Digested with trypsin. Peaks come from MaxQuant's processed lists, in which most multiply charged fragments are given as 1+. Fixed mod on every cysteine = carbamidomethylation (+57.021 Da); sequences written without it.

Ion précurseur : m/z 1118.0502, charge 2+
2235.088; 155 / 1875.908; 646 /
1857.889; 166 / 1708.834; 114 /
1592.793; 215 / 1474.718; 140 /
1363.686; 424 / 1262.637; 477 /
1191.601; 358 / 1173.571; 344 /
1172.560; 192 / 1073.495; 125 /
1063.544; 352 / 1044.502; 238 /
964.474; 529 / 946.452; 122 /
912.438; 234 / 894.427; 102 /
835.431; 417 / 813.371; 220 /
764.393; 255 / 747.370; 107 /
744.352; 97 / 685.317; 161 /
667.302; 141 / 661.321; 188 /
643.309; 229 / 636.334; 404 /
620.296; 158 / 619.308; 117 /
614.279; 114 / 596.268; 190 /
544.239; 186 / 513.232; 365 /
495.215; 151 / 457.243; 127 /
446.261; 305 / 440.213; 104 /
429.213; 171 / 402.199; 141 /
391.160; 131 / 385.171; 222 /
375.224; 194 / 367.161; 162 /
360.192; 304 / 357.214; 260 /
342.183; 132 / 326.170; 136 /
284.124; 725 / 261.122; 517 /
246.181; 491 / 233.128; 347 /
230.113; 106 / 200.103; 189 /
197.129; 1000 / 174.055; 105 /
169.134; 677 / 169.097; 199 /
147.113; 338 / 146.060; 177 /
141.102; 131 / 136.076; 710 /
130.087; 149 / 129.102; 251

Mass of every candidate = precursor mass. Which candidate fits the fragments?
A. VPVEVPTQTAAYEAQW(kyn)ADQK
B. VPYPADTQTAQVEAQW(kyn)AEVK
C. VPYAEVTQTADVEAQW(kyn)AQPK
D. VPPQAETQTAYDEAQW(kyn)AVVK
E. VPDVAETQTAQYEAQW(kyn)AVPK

Candidate B. For the b and y ions, the match counts are 2 for A, 21 for B, 5 for C, 3 for D and 2 for E.

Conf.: strong, 90%
Fragment assignments:
- 147.113: y1
- 246.181: y2
- 375.224: y3
- 446.261: y4
- 636.334: y5
- 764.393: y6
- 835.431: y7
- 964.474: y8
- 1063.544: y9
- 1191.601: y10
- 1262.637: y11
- 1363.686: y12
- 1592.793: y14
- 1875.908: y17
- 197.129: b2
- 360.192: b3
- 457.243: b4
- 643.309: b6
- 744.352: b7
- 1044.502: b10
- 1172.560: b11
- 129.102: y1-H2O
- 130.087: y1-NH3
- 357.214: y3-H2O
- 619.308: y5-NH3
- 747.370: y6-NH3
- 1474.718: y13-NH3
- 1857.889: y17-H2O
- 342.183: b3-H2O
- 169.134: a2
- 2235.088: prec
- 141.102: int(PA-CO)
- 169.097: int(PA)
- 200.103: int(AQ)
- 230.113: int(TQ)
- 233.128: int(PY-CO)
- 261.122: int(PY)
- 284.124: int(PAD)
- 385.171: int(PADT)
- 391.160: int(W(kyn)AE)
- 402.199: int(TQTA)
- 429.213: int(PYPA)
- 513.232: int(PADTQ)
- 544.239: int(PYPAD)
- 614.279: int(PADTQT)
- 136.076: immonium Y